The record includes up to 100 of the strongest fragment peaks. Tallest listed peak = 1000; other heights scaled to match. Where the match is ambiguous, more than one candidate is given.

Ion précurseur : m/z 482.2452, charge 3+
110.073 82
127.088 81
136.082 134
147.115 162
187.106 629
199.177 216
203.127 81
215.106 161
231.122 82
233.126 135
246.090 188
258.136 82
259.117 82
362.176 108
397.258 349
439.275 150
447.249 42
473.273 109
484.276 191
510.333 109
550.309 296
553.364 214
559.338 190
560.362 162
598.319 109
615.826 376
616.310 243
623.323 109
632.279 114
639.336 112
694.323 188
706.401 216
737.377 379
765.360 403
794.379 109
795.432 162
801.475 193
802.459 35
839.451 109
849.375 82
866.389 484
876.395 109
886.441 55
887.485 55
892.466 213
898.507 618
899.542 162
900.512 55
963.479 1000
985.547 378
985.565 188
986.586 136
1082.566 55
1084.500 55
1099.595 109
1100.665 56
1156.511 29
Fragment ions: imm(H) at 110.073, y1 at 147.115, a2 at 187.106, b2 at 215.106, y3 at 397.258, y8-H2O²⁺ at 484.276, y4 at 510.333, y9²⁺ at 550.309, y10²⁺ at 615.826, y6 at 801.475, y7 at 898.507, y8 at 985.547, y9-NH3 at 1082.566, y9 at 1099.595
Proposed peptides: {"DVMNSPYQIHIK": "high, 99%"}
Mass error: -2.9 ppm; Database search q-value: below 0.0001; Order not shown by the fragments: D1-V2, Y7-Q8, H10-I11

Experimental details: Protease used: trypsin.